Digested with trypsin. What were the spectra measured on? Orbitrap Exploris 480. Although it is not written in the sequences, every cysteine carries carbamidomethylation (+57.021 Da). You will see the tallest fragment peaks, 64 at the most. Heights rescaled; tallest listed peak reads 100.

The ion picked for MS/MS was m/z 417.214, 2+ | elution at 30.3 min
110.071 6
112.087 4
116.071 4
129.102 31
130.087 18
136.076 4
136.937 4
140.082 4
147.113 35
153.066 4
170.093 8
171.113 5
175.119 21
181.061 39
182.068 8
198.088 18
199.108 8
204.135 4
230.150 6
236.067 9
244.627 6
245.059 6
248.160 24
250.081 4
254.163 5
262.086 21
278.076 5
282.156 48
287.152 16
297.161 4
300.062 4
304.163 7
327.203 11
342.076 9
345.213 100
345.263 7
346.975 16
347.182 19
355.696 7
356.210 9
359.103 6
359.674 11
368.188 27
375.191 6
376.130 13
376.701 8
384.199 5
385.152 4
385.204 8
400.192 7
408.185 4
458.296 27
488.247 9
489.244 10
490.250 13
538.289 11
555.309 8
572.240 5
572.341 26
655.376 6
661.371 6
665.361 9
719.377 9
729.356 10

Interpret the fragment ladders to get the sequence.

The precursor ion at m/z 417.214 carries charge 2+, so its neutral mass is 832.413 Da.

y ladder, read from the C-terminal end, beginning with water plus a proton (19.018):
y1 147.113: +128.095 = K
y2 248.160: +101.047 = T
y3 345.213: +97.053 = P
y4 458.296: +113.083 = L/I
y5 572.341: +114.045 = N
y6 719.377: +147.036 = M(+15.99)
Beyond the last y ion, up to the whole peptide (MH+): 114.04 = N

b-ion ladder, read starting at the N-terminus, from a single proton (1.007):
b2 262.086: +261.079 = maybe C(+57.02) + T, or M(+15.99) + N; order not shown
b3 376.130: +114.044 = N

Match = NM[+15.9949]NLPTK, mass (calc.) = 832.411 Da. The mass differences alone cannot distinguish L from I.

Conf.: high
Fragment ions: y(1)-H2O (129.102); y(1)-NH3 (130.087); y(1) (147.113); b(2)-CH4SO (198.088); y(2)-H2O (230.150); b(2)-NH3 (245.059); y(2) (248.160); b(2) (262.086); y(3)-H2O (327.203); y(3) (345.213); b(3)-NH3 (359.103); b(3) (376.130); y(4) (458.296); y(5)-NH3 (555.309); y(5) (572.341); y(6)-CH4SO (655.376); y(6) (719.377)